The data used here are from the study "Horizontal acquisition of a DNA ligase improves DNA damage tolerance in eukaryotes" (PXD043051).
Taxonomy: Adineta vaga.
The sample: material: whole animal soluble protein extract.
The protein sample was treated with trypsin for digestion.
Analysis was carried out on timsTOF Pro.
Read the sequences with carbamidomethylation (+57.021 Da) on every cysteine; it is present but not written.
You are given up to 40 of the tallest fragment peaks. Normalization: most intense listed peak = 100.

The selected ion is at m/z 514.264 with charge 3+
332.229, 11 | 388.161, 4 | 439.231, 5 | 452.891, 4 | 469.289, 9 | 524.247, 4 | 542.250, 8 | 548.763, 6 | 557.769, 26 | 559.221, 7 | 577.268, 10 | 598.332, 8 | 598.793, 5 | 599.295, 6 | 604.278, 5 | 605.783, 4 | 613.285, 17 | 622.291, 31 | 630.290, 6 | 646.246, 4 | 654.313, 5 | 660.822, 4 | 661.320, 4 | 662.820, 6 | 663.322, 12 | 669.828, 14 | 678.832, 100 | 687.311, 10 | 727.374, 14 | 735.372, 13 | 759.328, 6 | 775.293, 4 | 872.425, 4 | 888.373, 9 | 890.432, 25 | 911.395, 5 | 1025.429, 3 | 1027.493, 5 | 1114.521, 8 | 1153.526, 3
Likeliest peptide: ALLESHYEEHKGK 0.65 or AILESHYEEHKGK 0.30
Precursor neutral mass: 1539.770 Da
Fragment ions for the first candidate: 332.23 (y3), 469.29 (y4), 598.33 (y5), 727.37 (y6), 890.43 (y7), 1027.49 (y8), 1114.52 (y9), 557.77 (y9++), 622.29 (y10++), 678.83 (y11++), 452.89 (y11+++), 735.37 (y12++), 872.43 (y7-H2O), 548.76 (y9-H2O++), 613.29 (y10-H2O++), 669.83 (y11-H2O++), 660.82 (b11-NH3++), 388.16 (int(SHY)), 524.25 (int(EEHK)), 661.32 (b11-NH3++ 13C)